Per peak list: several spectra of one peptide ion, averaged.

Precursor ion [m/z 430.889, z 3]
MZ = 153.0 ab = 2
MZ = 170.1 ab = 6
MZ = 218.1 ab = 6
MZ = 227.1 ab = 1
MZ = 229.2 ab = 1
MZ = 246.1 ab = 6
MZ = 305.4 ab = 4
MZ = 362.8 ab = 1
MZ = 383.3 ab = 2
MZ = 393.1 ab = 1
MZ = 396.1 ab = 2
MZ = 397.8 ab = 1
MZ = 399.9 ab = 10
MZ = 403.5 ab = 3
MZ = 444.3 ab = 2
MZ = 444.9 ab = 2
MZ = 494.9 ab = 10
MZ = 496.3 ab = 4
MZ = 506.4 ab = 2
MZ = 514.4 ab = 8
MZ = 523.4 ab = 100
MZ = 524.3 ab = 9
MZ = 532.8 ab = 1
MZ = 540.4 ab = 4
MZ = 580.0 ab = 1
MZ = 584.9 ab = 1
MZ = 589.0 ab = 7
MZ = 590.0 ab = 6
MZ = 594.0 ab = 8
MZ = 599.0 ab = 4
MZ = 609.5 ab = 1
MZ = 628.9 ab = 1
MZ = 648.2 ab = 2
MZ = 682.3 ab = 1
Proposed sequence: NMGTYDIIHVK
Confidence: 99%
PTMs: none; Chemical formula: C57H91N15O17S; Theoretical neutral mass: 1289.6438 Da; Backbone bonds with an ion: 6 of 10
Peak assignments: y9^2 or b9^2 at 523.4, y8^2 at 494.9, b9-H2O^2 or y9-H2O^2 at 514.4, y10^2 at 589.0, a2 at 218.1, y4 at 496.3, y5^2 at 305.4, y7^2 at 444.3, y3 at 383.3

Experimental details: Source species: Plasmodium falciparum. Method used for fragmentation: CID. Fragments were measured at unit resolution, so match them within 0.5 m/z.